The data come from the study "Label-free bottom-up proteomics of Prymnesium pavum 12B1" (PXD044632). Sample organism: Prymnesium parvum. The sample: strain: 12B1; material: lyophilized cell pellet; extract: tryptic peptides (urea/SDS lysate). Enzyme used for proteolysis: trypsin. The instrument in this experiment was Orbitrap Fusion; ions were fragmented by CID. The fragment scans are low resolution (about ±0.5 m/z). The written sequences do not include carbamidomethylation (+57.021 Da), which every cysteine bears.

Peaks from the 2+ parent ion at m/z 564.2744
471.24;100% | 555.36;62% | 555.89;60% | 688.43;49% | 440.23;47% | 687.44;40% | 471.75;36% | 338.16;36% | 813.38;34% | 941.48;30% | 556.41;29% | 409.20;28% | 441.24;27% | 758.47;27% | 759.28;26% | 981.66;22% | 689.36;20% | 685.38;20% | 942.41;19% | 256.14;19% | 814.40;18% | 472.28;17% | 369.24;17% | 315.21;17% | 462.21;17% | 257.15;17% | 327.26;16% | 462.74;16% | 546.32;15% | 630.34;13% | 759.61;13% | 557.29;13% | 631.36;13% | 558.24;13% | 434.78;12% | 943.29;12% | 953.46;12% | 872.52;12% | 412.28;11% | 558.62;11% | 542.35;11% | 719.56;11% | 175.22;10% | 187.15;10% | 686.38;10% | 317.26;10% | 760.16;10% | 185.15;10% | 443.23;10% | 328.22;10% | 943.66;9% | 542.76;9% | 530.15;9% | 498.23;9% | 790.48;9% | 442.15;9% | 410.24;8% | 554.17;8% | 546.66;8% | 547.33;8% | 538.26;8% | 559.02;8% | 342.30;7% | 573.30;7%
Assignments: 175.22 y1, 187.15 b2, 315.21 b3, 338.16 y2, 409.20 y3, 410.24 y3 13C, 443.23 b4, 471.24 y7^2, 538.26 y4-H2O, 554.17 b5-H2O, 555.36 p-H2O^2, 685.38 y5, 686.38 y5 13C, 790.48 b7, 813.38 y6, 814.40 y6 13C, 941.48 y7, 942.41 y7 13C, 953.46 b8
Sequences that fit:
  SVQQEFAYR (confident)
Monoisotopic mass: 1126.5407 Da | Matched intensity: 36% | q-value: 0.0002 | Precursor neutral mass: 1126.534 Da